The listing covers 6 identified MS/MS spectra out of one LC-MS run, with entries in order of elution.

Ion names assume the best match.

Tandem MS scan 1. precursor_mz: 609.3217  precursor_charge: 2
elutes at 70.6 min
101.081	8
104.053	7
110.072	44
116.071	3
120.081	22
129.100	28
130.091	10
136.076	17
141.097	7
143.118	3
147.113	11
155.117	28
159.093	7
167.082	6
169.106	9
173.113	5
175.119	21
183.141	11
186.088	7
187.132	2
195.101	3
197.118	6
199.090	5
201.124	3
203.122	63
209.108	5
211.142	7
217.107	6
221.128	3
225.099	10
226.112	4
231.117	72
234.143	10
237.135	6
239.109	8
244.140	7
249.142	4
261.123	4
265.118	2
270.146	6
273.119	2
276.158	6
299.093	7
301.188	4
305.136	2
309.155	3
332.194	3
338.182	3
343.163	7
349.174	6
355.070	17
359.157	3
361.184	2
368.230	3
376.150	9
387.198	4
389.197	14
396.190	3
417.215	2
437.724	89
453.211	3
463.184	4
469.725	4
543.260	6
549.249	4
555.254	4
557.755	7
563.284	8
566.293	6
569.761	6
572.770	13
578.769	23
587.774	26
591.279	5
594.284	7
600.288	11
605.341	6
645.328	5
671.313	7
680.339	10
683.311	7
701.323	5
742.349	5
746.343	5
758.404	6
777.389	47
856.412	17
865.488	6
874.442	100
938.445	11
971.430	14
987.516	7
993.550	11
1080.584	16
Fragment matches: 147.113 (y1 +K); 332.194 (y3 +QG); 566.293 (y5 +SF); 680.339 (y6 +N); 777.389 (y7 +P); 389.197 (y7^2); 874.442 (y8 +P); 437.724 (y8^2); 987.516 (y9 +L); 231.117 (b2 +VM); 203.122 (a2); 186.088 (int. QG); 211.142 (int. LP); 309.155 (int. PPN); 396.190 (int. PPNS); 543.260 (int. PPNSF); 671.313 (int. PPNSFQ); 104.053 (imm. M); 120.081 (imm. F)
Call: VMLPPNSFQGK (near certain)
Calculated monoisotopic mass: 1216.6274 Da | Intensity explained: 44% | Protein match: 2,4-dienoyl-CoA reductase [(3E)-enoyl-CoA-producing], mitochondrial (DECR1, A0A8V0YG03)

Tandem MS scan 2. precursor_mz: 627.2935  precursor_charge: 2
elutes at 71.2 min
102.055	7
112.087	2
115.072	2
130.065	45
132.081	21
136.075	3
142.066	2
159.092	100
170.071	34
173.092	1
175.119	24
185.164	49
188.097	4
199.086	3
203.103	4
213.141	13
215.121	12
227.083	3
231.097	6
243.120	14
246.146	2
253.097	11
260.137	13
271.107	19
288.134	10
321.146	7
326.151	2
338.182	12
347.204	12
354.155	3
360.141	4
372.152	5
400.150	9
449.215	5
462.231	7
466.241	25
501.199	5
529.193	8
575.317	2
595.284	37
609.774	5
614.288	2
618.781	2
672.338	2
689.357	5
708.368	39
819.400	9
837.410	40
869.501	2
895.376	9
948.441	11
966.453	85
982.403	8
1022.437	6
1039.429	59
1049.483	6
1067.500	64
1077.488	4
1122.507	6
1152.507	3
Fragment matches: 175.119 (y1 +R); 338.182 (y2 +Y); 466.241 (y3 +Q); 595.284 (y4 +E); 708.368 (y5 +L); 837.410 (y6 +E); 966.453 (y7 +E); 1067.500 (y8 +T); 288.134 (b2 +WT); 449.215 (y3-NH3); 819.400 (y6-H2O); 948.441 (y7-H2O); 1049.483 (y8-H2O); 260.137 (a2); 618.781 (prec-NH3^2); 203.103 (int. TE-CO); 231.097 (int. TE); 360.141 (int. TEE); 102.055 (imm. E); 112.087 (imm. R-NH3); 136.075 (imm. Y); 159.092 (imm. W)
Call: WTEELEQYR (near certain)
Calculated monoisotopic mass: 1252.5724 Da | Intensity explained: 56% | Protein match: Apolipoprotein A-I (APOA1, P08250)

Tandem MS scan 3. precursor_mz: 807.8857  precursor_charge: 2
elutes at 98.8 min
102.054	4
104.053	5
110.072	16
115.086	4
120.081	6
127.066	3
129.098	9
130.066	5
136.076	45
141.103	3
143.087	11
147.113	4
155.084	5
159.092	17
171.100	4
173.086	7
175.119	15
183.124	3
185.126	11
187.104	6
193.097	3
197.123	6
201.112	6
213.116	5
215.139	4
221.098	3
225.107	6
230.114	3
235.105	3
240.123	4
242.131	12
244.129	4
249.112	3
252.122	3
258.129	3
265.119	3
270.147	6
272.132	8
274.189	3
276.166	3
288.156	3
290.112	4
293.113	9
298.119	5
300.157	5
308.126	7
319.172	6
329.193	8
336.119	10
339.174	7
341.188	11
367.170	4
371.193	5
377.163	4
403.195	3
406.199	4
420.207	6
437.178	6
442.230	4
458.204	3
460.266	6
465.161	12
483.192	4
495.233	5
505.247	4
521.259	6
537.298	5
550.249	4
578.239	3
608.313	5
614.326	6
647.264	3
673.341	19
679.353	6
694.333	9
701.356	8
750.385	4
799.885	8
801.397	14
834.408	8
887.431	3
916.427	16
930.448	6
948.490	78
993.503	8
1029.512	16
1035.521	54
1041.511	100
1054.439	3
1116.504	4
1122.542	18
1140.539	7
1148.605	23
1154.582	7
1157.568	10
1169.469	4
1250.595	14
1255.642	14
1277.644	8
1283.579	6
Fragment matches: 175.119 (y1 +R); 319.172 (y3 +SG); 505.247 (y4 +W); 673.341 (y6 +PA); 801.397 (y7 +Q); 916.427 (y8 +D); 1029.512 (y9 +L); 1157.568 (y10 +Q); 458.204 (b4); 1140.539 (y10-NH3); 115.086 (a2); 244.129 (a3); 102.054 (imm. E); 159.092 (imm. W)
Call: AAEWQLDQPAWSGR (very likely)
Calculated monoisotopic mass: 1613.7587 Da | Intensity explained: 15%

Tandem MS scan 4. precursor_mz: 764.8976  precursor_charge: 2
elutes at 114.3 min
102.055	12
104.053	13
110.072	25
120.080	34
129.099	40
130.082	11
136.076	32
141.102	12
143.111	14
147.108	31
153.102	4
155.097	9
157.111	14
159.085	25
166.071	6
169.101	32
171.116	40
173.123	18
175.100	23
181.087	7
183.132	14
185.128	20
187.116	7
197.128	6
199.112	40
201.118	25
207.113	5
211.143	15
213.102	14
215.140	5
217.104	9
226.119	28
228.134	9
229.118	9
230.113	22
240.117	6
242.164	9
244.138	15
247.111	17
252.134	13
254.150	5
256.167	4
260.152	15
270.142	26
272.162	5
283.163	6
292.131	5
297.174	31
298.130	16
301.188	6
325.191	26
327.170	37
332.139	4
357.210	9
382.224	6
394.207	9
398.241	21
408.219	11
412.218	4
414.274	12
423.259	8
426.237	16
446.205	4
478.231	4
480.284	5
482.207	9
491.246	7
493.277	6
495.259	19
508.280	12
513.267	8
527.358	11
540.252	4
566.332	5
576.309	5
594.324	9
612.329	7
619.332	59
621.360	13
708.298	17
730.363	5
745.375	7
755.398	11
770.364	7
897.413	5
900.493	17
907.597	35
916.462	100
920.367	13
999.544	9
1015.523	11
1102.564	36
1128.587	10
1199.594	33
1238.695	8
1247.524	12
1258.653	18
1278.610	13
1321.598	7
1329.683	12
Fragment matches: 423.259 (y3 +YLK); 900.493 (y8); 999.544 (y9 +V); 1128.587 (y10 +E); 272.162 (b3 +TGI); 254.150 (b3-H2O); 102.055 (imm. E); 120.080 (imm. F); 136.076 (imm. Y)
Call: TGIEEVSGSFVYLK (very likely)
Calculated monoisotopic mass: 1527.7821 Da | Intensity explained: 8%
Apparently also in the isolation window: TPAGVSVPAEPLLC[Methylthio]K (2+), giving 270.142 (b3); 426.237 (b5); 513.267 (b6); 619.332 (y5); 916.462 (y8); 1015.523 (y9); 1102.564 (y10); 1258.653 (y12); 1329.683 (y13)

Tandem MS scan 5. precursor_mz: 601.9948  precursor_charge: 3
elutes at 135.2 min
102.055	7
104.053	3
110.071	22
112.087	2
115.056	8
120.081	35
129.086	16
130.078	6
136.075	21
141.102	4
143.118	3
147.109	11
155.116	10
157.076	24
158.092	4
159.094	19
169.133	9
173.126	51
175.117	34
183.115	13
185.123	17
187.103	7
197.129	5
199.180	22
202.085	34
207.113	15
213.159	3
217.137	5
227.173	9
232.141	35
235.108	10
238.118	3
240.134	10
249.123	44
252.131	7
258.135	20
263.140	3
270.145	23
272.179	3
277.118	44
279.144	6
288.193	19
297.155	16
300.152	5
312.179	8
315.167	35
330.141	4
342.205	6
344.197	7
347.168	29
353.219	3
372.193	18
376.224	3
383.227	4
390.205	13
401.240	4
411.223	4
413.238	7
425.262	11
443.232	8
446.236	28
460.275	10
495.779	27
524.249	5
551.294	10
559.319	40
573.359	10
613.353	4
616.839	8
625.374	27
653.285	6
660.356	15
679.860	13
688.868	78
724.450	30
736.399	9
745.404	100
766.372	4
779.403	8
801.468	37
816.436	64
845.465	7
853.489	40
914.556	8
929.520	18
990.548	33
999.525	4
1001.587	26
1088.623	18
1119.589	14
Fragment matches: 175.117 (y1 +R); 312.179 (y2 +H); 425.262 (y3 +L); 625.374 (y5 +SI); 724.450 (y6 +V); 853.489 (y7 +E); 990.548 (y8 +H); 495.779 (y8^2); 1119.589 (y9 +E); 616.839 (y10^2 +L); 660.356 (y11^2 +S); 688.868 (y12^2 +G); 745.404 (y13^2 +L); 845.465 (y15^2 +SL); 202.085 (b2 +NS); 315.167 (b3 +L); 158.092 (y1-NH3); 551.294 (y9-H2O^2); 679.860 (y12-H2O^2); 736.399 (y13-H2O^2); 297.155 (b3-H2O); 411.223 (b4-NH3); 102.055 (imm. E); 110.071 (imm. H); 112.087 (imm. R-NH3)
Call: NSLLGSLEHEVSILHR (near certain)
Calculated monoisotopic mass: 1802.9639 Da | Intensity explained: 38%
Apparently also in the isolation window: LSSLLDLALEK (2+), giving 401.240 (b4); 460.275 (y4); 573.359 (y5); 801.468 (y7); 914.556 (y8); 1001.587 (y9); 1088.623 (y10)

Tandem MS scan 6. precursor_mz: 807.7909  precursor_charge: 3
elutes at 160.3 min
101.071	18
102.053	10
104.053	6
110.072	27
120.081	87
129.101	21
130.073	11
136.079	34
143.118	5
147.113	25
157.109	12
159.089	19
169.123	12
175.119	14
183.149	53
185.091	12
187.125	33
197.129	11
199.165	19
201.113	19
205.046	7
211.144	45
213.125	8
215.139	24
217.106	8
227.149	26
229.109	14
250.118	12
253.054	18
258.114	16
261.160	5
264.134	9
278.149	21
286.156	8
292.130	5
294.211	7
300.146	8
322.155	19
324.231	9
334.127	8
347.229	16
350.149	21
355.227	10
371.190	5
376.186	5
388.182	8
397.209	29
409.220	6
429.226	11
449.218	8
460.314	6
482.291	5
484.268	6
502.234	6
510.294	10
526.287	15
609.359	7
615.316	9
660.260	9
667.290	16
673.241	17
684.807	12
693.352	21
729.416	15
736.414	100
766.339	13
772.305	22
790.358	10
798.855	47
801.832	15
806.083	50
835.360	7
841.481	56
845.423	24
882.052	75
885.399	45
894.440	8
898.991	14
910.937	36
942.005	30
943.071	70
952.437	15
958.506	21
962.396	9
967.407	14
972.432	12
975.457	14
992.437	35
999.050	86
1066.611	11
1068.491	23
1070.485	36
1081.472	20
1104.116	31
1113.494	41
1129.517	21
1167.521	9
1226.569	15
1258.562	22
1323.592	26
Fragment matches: 147.113 (y1 +K); 347.229 (y3 +SI); 460.314 (y4 +I); 1066.611 (y9); 841.481 (y14^2); 898.991 (y15^2 +D); 999.050 (y17^2 +IS); 1104.116 (y19^2 +PI); 736.414 (y19^3); 215.139 (b2 +LT); 129.101 (y1-H2O); 197.129 (b2-H2O); 101.071 (imm. Q); 102.053 (imm. E); 110.072 (imm. H)
Call: LTPIISDPEYLLDQHILISIK (very likely)
Calculated monoisotopic mass: 2420.3567 Da | Intensity explained: 22% | Protein match: phosphatidylinositol-3,4,5-trisphosphate 5-phosphatase (INPP5D, A0A8V0ZTL7)

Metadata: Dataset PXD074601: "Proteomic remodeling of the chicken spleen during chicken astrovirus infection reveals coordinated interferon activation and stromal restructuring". The analysed material came from Gallus gallus. Proteolysis was carried out with trypsin. The instrument in this experiment was Q Exactive.